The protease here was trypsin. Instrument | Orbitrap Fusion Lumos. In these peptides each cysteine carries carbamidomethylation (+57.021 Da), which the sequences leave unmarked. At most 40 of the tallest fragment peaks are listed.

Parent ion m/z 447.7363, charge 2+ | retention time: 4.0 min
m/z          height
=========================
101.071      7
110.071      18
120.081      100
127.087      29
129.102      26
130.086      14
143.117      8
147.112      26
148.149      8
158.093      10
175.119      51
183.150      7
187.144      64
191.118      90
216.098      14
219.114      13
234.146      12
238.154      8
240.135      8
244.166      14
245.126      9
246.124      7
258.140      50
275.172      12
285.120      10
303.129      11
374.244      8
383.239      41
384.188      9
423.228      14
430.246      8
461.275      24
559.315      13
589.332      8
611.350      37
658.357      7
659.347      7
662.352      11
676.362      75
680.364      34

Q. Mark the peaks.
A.
147.112 y1
275.172 y2
374.244 y3
461.275 y4
589.332 y5
676.362 y6
219.114 b2
129.102 y1-H2O
130.086 y1-NH3
258.140 y2-NH3
658.357 y6-H2O
659.347 y6-NH3
191.118 a2
216.098 int SQ
285.120 int SQS-H2O
303.129 int SQS
101.071 Imm-Q
120.081 Imm-F

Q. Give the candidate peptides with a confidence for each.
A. AFSQSVQK 0.99

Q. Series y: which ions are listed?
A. y1, y2, y3, y4, y5 and y6.

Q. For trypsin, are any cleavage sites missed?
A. There are none.

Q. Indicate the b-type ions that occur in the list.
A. b2.